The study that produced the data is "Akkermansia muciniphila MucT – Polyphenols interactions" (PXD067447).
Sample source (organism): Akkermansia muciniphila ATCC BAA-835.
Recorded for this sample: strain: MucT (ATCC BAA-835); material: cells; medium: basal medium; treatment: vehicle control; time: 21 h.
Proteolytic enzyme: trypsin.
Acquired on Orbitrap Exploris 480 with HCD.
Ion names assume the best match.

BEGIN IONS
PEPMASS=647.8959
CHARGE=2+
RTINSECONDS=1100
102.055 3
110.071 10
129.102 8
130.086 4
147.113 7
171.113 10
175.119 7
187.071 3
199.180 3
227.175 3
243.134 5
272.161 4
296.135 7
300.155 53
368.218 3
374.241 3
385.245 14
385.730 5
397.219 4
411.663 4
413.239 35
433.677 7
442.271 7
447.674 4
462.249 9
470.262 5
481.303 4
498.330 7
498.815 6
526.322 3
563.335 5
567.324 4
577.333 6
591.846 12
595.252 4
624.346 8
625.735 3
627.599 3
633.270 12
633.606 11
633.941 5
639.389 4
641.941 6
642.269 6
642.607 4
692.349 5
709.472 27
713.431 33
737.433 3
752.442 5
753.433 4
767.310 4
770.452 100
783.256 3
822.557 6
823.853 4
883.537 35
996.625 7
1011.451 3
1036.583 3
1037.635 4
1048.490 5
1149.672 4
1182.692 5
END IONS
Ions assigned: {"147.11": "y1", "709.47": "y6", "822.56": "y7", "1037.64": "y9", "129.10": "y1-H2O", "130.09": "y1-NH3", "639.39": "precursor-NH3++"}
Suggested sequence: GSISQIPPRVIK, probability 90%
Elemental formula: C58H103N17O16; Precursor mass error: +0.3 ppm; Bonds covered: 4 of 11; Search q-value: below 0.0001; Source protein: AMP-dependent synthetase and ligase (Amuc_1720, B2UMI2); Residues whose order the peaks leave open: G1-I3, S4-Q5, P7-I11